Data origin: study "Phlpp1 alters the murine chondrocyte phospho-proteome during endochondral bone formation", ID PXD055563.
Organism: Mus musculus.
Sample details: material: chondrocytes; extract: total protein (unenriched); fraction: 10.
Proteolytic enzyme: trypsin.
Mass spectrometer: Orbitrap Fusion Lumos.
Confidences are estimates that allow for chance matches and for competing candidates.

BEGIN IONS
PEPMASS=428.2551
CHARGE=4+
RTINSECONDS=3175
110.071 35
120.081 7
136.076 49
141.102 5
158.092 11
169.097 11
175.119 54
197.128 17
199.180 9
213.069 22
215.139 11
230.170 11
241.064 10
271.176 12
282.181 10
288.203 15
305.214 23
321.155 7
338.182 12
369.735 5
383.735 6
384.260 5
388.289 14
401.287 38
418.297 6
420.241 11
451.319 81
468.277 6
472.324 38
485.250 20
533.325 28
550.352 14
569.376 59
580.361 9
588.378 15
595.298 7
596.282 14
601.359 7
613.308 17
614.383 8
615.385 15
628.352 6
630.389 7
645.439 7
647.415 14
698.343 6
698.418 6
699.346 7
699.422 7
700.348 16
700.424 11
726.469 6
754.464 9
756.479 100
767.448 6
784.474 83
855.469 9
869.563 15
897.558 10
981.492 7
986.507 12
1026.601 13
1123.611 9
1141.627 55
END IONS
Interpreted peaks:
* 110.071 = imm(H)
* 158.092 = y1-NH3
* 175.119 = y1
* 271.176 = y2-NH3
* 282.181 = int PAL
* 288.203 = y2
* 305.214 = whole tag
* 338.182 = int SHI
* 383.735 = b4-H2O²⁺
* 384.260 = y3-NH3
* 401.287 = y3
* 472.324 = y4
* 569.376 = y5
* 630.389 = b3-NH3
* 647.415 = b3
* 756.479 = a4
* 767.448 = b4-NH3
* 784.474 = b4
* 869.563 = a5
* 897.558 = b5
* 1026.601 = b6
* 1123.611 = b7-H2O
* 1141.627 = b7
Best candidate: [+304.2071]-RVSHIEDPALIR
P(correct): 0.99
Formula: C69[13C]7H129N21[15N]2O21 | Backbone bonds with an ion: 9 of 11 | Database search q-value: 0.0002 | Source protein: NADH dehydrogenase [ubiquinone] 1 beta subcomplex subunit 4 (Ndufb4, Q9CQC7) | Position in protein: 56-67 | Precursor neutral mass: 1708.991 Da